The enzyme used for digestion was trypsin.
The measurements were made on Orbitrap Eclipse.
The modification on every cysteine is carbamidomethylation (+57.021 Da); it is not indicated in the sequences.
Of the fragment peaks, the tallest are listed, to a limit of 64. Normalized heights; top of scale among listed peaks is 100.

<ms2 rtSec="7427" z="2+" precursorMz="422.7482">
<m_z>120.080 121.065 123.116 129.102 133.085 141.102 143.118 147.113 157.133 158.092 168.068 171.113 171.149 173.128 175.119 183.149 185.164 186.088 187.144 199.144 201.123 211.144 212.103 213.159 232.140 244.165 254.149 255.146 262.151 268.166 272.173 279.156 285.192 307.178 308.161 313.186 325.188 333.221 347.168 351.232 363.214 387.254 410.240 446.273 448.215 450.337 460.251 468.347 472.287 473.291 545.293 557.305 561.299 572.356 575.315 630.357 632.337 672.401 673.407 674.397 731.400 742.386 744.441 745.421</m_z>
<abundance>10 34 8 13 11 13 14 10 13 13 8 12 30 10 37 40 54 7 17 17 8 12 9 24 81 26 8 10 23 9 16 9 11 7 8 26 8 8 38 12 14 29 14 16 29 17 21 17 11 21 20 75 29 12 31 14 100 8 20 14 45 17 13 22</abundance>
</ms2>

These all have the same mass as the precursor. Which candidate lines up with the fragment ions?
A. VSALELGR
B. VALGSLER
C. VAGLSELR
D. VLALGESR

D, which is VLALGESR.

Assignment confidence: 99%
Assignments: 175.119: y1; 262.151: y2; 448.215: y4; 561.299: y5; 632.337: y6; 745.421: y7; 213.159: b2; 158.092: y1-NH3; 308.161: y6-NH3 2+; 185.164: a2
Apparently also in the isolation window: VVNPLGQPIDGR (3+, m/z 422.24): 199.144: b2; 232.140: y2; 313.186: b3; 347.168: y3; 410.240: b4; 460.251: y4; 557.305: y5; 742.386: y7